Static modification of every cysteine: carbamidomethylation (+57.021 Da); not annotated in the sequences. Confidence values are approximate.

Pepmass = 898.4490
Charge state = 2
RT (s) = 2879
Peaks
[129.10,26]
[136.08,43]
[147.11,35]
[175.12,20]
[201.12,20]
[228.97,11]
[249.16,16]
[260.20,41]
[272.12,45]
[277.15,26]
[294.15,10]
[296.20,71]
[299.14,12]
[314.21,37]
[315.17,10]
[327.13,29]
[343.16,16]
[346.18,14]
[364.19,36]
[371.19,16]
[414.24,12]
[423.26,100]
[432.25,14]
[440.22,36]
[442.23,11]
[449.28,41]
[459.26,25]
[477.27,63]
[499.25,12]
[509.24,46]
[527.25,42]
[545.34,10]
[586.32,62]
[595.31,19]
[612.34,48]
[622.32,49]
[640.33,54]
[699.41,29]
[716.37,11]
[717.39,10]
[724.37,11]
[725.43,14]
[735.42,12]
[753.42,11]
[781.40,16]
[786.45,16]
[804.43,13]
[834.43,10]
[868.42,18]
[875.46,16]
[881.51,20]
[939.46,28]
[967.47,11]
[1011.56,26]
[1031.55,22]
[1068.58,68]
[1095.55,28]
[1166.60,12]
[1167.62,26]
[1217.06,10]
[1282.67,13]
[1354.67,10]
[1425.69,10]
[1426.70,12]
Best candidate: GDVVASTAGVASGPVSFM[Oxidation]K
Probability: 99%
Next best: -
Modified residues: oxidation on M18 | Chemical formula: C77H126N20O27S | Calculated mass: 1794.8822 Da | Mass error: +0.7 ppm | Backbone bonds with an ion: 11 of 18 | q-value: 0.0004 | Observed mass: 1794.883 Da | Residues the ladder does not order: G1-V3, S6-T7, G9-V10, P14-F17
Labelled peaks:
129.10,y1-H2O
147.11,y1
272.12,b3
294.15,y2
371.19,b4
442.23,b5
717.39,y7-CH4SO
724.37,y6
781.40,y7
804.43,y8-CH4SO
868.42,y8
875.46,y9-CH4SO
939.46,y9
1031.55,y11-CH4SO
1095.55,y11
1166.60,y12
1354.67,y14
1425.69,y15
1426.70,y15 isotope

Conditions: Sample conditions: organism: Metallosphaera javensis and Candidatus Micrarchaeota ARM-1; material: whole cells; treatment: co-culture with symbiont ARM-1. Protein digestion was performed with trypsin. Fragmentation: HCD; instrument: Orbitrap Exploris 480.